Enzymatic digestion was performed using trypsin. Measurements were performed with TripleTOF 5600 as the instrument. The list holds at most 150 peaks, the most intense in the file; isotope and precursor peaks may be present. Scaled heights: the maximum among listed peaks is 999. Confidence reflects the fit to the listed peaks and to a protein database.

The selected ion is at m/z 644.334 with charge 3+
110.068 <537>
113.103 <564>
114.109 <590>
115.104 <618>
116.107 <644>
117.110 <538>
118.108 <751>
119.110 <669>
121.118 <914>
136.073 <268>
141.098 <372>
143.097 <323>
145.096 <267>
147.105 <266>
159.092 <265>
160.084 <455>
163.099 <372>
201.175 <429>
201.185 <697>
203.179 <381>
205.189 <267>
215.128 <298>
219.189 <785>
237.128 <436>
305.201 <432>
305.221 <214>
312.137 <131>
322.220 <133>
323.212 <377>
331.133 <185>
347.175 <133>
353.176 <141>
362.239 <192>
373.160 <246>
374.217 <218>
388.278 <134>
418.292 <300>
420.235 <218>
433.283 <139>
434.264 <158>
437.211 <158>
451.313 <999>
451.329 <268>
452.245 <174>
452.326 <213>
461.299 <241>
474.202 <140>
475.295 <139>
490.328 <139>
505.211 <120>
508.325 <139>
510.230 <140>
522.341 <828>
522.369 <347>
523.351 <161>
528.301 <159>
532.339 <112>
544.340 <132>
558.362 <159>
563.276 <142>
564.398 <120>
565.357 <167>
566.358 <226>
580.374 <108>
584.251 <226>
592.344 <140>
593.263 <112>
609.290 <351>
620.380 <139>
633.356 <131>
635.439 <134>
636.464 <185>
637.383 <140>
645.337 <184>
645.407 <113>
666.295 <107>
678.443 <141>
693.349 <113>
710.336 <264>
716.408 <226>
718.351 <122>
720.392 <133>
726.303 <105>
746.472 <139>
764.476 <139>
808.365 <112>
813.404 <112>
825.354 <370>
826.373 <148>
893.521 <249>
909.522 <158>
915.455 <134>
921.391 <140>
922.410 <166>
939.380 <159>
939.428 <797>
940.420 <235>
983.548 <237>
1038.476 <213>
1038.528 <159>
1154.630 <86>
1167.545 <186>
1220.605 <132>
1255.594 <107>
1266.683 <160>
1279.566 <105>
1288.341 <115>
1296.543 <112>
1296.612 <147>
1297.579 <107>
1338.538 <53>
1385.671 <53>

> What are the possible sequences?
  VHGWETDNVEEIAK(itraq8) (0.98)

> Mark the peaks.
immonium H 110.068; reporter ion 113.103; reporter ion 114.109; reporter ion 115.104; reporter ion 116.107; reporter ion 117.110; reporter ion 118.108; reporter ion 119.110; reporter ion 121.118; immonium W 159.092; y1 451.313; b10^2+ 584.251; y3 635.439; b6 710.336; y4-H2O 746.472; y4 764.476; b7 825.354; y5 893.521; b8-H2O 921.391; b8 939.380; b9 1038.476; b11 1296.543

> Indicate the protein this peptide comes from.
Adenosine kinase (Ahy_A02g005504, A0A445E7D6), residues 232 to 245.

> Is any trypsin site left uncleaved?
No site was missed.

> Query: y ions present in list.
y1, y3, y4 and y5.